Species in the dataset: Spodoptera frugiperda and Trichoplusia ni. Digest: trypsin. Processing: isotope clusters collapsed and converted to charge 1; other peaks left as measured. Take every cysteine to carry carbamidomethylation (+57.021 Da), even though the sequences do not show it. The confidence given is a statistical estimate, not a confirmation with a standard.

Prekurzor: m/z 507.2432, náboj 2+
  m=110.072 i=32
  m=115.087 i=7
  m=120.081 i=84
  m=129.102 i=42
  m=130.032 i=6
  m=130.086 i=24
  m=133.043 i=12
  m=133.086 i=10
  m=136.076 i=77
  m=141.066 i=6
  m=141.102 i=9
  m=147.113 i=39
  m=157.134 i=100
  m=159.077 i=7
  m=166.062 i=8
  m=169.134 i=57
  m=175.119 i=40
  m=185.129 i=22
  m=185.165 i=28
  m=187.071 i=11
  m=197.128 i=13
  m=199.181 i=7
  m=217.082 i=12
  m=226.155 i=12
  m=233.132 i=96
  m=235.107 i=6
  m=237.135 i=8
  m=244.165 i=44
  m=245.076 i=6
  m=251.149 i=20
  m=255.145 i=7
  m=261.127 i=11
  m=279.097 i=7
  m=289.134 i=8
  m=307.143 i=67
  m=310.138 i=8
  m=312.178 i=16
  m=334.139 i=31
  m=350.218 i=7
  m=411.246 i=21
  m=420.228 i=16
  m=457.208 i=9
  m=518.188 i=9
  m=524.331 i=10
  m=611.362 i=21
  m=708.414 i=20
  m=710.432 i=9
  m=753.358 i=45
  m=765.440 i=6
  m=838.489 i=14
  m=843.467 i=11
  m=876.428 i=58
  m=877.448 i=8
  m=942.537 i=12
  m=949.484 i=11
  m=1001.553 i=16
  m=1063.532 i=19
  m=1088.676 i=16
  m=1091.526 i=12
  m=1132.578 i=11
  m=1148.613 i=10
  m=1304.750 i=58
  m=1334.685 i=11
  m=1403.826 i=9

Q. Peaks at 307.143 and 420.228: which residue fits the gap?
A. The spacing comes out at 113.085. That corresponds to leucine or isoleucine (L/I), residue mass 113.084.

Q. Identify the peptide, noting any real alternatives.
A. M[Oxidation]IGEFICK
Confidence: confident, 99%
Competing matches: none close

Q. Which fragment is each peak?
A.
a2: 233.132
F immonium: 120.081
y2: 307.143
y6: 753.358
y1-18: 129.102
y1: 147.113
int(GEF): 334.139
y1-17: 130.086
y3: 420.228
b2-64: 197.128
C(cam) immonium: 133.043
b2: 261.127
y2-18: 289.134